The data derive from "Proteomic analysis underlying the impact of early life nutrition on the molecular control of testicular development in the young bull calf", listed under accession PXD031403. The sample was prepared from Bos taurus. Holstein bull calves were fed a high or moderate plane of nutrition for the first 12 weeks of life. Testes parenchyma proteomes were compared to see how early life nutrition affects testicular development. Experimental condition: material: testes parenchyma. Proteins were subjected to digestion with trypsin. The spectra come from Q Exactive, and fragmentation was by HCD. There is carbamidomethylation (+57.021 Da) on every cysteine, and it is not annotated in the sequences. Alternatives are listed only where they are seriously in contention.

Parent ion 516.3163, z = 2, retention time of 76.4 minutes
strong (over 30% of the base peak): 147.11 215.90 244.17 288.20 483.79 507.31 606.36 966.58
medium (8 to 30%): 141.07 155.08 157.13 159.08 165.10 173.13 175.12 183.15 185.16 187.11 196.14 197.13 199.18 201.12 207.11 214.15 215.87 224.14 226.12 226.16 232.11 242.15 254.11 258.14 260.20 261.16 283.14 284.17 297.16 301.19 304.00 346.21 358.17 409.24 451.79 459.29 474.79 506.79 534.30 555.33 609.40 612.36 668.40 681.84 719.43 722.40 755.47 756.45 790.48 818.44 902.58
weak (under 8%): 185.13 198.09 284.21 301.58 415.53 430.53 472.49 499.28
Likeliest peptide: QLALFLAQK (confidence 0.99)
Mods: none
Chemical formula: C49H82N12O12
Calculated mass: 1030.6175 Da
Bonds covered: 6 of 8
Annotated peaks:
y1: 147.11
y3: 346.21
y4: 459.29
y5: 606.36
y6: 719.43
y7: 790.48
b2: 242.15
y2-NH3: 258.14
b2-H2O: 224.14
b4-NH3: 409.24
b5-H2O: 555.33
b6-H2O: 668.40
a2: 214.15
precursor-H2O++: 507.31